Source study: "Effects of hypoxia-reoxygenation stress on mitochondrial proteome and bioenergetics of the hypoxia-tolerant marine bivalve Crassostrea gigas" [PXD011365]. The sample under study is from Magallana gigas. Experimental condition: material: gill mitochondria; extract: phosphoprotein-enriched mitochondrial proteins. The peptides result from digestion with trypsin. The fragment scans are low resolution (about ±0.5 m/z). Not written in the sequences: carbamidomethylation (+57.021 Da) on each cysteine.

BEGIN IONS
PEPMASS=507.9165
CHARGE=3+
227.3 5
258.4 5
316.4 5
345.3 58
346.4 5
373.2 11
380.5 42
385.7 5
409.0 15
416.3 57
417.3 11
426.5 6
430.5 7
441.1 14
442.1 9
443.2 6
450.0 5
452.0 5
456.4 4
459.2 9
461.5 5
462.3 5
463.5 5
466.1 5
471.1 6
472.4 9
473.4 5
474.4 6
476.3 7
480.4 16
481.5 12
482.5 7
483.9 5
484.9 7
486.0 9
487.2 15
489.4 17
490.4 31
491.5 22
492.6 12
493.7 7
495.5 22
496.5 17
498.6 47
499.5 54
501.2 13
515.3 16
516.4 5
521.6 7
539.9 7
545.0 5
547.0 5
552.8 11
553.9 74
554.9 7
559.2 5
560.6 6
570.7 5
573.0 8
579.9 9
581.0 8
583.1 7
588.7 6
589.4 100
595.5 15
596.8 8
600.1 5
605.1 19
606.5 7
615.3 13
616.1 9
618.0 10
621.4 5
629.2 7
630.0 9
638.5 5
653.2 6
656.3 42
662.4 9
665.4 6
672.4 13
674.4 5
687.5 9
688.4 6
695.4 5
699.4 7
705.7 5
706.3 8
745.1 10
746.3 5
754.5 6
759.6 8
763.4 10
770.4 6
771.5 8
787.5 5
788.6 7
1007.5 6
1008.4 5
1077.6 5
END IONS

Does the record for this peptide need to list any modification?
None.

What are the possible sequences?
MTNEETGPFVAGLR
Estimated confidence: 99%

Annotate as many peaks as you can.
345.3 y3, 416.3 y4, 515.3 y5, 662.4 y6, 759.6 y7, 380.5 y7^2, 409.0 y8^2, 476.3 b4, 605.1 b5, 706.3 b6, 763.4 b7, 1007.5 b9, 553.9 b10^2, 589.4 b11^2, 618.0 b12^2, 373.2 b7-H2O^2, 495.5 b9-H2O^2, 459.2 y9^2 or b4-NH3, 417.3 y4 isotope, 516.4 y5 isotope, 1008.4 b9 isotope

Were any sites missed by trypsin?
It has none.

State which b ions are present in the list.
b4, b5, b6, b7, b9, b10, b11 and b12.